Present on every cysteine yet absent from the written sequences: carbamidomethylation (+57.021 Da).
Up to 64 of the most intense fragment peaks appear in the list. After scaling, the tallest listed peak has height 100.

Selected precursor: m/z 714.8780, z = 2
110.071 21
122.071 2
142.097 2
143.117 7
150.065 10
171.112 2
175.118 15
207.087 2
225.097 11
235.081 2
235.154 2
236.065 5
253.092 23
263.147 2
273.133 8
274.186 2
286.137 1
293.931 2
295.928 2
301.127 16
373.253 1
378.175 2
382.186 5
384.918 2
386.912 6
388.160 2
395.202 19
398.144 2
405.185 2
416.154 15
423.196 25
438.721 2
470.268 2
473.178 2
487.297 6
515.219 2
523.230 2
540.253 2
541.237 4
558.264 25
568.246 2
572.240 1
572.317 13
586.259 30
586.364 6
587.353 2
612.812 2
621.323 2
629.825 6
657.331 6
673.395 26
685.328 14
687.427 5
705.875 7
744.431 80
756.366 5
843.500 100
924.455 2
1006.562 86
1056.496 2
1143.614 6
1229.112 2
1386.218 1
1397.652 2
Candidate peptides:
#1 GIDHYVASVNVVR, probability 99%
Mods: none
Formula: C63H101N19O19
Intensity explained: 89%
Cleavages seen: 11 of 12
From protein: Rho GTPase-activating protein 36 (ARHGAP36, Q6ZRI8)
Protein positions: 404-416
Residues whose order the peaks leave open: G1-I2
Peak assignments:
* 110.071 = H immonium
* 143.117 = a2
* 171.112 = b2
* 175.118 = y1
* 225.097 = internal DH-CO
* 253.092 = internal DH
* 273.133 = internal HY-CO
* 274.186 = y2
* 286.137 = b3
* 301.127 = internal HY
* 373.253 = y3
* 395.202 = a4
* 405.185 = b4-H2O
* 416.154 = internal DHY
* 423.196 = b4
* 470.268 = y4-NH3
* 487.297 = y4
* 515.219 = internal DHYV
* 558.264 = a5
* 568.246 = b5-H2O
* 572.317 = y10++
* 586.259 = b5
* 586.364 = y5
* 629.825 = y11++
* 657.331 = a6
* 673.395 = y6
* 685.328 = b6
* 705.875 = p-H2O++
* 744.431 = y7
* 756.366 = b7
* 843.500 = y8
* 924.455 = b9-H2O
* 1006.562 = y9
* 1056.496 = b10
* 1143.614 = y10

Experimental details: The sample derives from Homo sapiens. The technique used to fragment the peptides was HCD.